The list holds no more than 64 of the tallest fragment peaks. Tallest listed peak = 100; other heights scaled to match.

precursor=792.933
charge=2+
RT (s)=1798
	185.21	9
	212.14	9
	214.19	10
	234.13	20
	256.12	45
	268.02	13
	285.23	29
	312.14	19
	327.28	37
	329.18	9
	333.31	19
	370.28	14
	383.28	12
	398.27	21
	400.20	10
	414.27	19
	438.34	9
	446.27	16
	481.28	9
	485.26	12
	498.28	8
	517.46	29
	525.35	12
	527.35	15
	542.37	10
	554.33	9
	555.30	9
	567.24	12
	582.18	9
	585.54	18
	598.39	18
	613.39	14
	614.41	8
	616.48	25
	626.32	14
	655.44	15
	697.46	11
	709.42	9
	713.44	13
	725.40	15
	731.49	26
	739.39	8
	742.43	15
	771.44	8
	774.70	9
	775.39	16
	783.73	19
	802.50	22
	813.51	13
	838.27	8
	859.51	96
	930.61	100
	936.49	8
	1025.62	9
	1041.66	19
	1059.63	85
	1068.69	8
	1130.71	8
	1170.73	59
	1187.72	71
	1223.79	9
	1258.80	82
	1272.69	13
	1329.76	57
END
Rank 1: AAIAAQEAGADVAIVSK
Match confidence: 99%
Molecular formula: C68H117N19O24
Monoisotopic mass: 1583.8519 Da
Cleavages seen: 13 of 16
Ion assignments: y10 at 930.61, y9 at 859.51, y11 at 1059.63, y13 at 1258.80, y12 at 1187.72, y14 at 1329.76, b3 at 256.12, b4 at 327.28, y5 at 517.46, y7 at 731.49, y6 at 616.48, y8 at 802.50, b5 at 398.27, y2 at 234.13, y3 at 333.31, y11-H2O at 1041.66, y4 at 446.27, b7 at 655.44, a5 at 370.28, y7-H2O at 713.44, b8-NH3 at 709.42, b12 at 1068.69, a6 at 498.28

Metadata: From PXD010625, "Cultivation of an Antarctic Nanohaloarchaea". Sample conditions: run type: fraction series; organism: Candidatus Nanohaloarchaeum antarcticus with Halorubrum lacusprofundi (enrichment co-culture); material: cells (whole cell protein extract); extract: SDS-PAGE gel slice, in-gel trypsin digest; fraction: gel slice 175-315 kDa. Digestion was done with trypsin. The peptides were measured on Orbitrap Fusion Lumos. Fragment m/z values are accurate only to about 0.5.